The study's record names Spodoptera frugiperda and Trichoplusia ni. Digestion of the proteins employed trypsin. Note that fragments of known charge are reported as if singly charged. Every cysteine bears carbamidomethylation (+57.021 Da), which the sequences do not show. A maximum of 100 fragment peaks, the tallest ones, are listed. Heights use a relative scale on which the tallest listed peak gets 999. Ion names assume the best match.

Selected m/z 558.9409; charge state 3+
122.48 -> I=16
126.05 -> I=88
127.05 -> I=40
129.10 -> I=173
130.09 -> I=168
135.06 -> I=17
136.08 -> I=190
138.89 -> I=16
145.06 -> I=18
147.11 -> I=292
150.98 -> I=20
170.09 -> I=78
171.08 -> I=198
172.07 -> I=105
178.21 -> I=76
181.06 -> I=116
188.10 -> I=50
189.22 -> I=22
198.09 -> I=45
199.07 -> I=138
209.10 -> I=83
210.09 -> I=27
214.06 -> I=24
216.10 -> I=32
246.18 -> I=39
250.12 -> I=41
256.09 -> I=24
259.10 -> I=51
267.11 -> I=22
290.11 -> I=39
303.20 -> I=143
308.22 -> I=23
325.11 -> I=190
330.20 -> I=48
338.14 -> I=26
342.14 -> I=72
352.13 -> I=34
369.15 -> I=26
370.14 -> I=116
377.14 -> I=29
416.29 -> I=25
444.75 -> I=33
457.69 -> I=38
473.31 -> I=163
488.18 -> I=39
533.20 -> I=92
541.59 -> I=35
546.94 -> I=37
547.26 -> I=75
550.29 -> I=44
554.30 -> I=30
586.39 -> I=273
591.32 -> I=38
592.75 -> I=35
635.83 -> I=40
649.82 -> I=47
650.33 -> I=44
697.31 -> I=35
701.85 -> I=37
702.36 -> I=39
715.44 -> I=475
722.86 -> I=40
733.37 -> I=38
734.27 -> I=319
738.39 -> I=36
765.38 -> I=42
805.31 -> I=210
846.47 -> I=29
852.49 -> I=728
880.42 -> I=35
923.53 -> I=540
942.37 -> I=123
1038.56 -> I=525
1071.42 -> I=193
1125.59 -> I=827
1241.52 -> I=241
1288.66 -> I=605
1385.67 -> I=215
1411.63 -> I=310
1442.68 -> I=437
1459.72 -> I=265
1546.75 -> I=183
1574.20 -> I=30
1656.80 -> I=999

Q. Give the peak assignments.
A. internal SG-H2O (127.05); y1-H2O (129.10); y1-NH3 (130.09); imm. Y (136.08); internal SG (145.06); y1 (147.11); internal GN (172.07); a2 (188.10); b2-H2O (198.09); b2-NH3 (199.07); internal AH (209.10); b2 (216.10); y2 (246.18); b3-NH3 (256.09); internal SGN (259.10); internal HE (267.11); y3 (303.20); internal AHE (338.14); b4-H2O (369.15); b4-NH3 (370.14); y4 (416.29); y5 (473.31); b5-NH3 (533.20); y11-H2O++ (554.30); y6 (586.39); y12-H2O++ (635.83); y13++ (701.85); y7 (715.44); b7-H2O (734.27); b8-H2O (805.31); y8 (852.49); y9 (923.53); b9-H2O (942.37); y10 (1038.56); b10-H2O (1071.42); y11 (1125.59); b12-H2O (1241.52); y12 (1288.66); y13-NH3 (1385.67); b14-H2O (1411.63); y14-NH3 (1442.68); y14 (1459.72); y15 (1546.75)

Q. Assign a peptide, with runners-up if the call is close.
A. QSGNYSDAHELGLGVK (99%)

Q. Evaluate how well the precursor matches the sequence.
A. Taking 558.9409 as the calculated m/z, the error equals 0.0 ppm.

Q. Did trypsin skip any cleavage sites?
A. Missed sites: 0.

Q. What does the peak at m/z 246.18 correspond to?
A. The peak at m/z 246.18 comes from y2, that is, the last 2 residues (VK), charge 1+.

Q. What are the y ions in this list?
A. y1, y2, y3, y4, y5, y6, y7, y8, y9, y10, y11, y12, y13, y14 and y15.